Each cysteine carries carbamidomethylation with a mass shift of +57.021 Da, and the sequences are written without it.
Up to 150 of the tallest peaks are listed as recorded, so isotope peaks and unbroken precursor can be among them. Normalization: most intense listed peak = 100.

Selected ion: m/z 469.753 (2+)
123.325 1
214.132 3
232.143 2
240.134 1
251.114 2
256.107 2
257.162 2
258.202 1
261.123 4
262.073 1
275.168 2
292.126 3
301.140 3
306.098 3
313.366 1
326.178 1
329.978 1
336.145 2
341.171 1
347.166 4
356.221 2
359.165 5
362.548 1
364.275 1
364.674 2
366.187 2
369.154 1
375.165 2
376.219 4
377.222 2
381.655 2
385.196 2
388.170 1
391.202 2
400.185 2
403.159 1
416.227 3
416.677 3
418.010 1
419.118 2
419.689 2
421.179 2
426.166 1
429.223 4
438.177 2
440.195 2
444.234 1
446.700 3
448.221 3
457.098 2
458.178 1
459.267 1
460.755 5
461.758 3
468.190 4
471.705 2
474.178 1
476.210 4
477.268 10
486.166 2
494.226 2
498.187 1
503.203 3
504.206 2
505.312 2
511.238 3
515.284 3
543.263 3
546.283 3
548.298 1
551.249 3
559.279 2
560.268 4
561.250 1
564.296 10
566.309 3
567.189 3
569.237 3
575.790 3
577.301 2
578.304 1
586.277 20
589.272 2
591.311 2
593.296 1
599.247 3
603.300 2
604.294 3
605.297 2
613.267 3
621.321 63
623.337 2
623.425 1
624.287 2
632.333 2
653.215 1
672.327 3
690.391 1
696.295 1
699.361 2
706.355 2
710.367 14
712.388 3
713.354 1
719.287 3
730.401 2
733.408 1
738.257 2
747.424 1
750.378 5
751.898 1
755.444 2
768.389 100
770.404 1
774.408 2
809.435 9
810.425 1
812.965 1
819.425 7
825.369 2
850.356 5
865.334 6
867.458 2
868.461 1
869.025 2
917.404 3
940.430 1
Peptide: AVFGSTTQK, probability 99%
Modifications: none
Calculated monoisotopic mass: 937.4869 Da
Share of listed intensity explained: 43%
Precursor neutral mass: 937.491 Da
Peaks accounted for:
257.16  y2-H2O+
275.17  y2+
376.22  y3+
377.22  y3+ 13C
477.27  y4+
546.28  y5-H2O+
564.30  y5+
604.29  y6-NH3+
605.30  y6-NH3+ 13C
621.32  y6+
750.38  y7-H2O+
768.39  y7+
867.46  y8+
868.46  y8+ 13C

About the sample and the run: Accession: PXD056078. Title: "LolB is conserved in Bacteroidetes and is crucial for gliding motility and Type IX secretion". Source species: Flavobacterium johnsoniae. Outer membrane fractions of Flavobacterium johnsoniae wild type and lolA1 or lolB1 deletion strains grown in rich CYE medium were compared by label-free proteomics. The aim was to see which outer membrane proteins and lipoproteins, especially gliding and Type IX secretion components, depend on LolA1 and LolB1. Cleavage enzyme: trypsin. What were the spectra measured on? timsTOF Pro.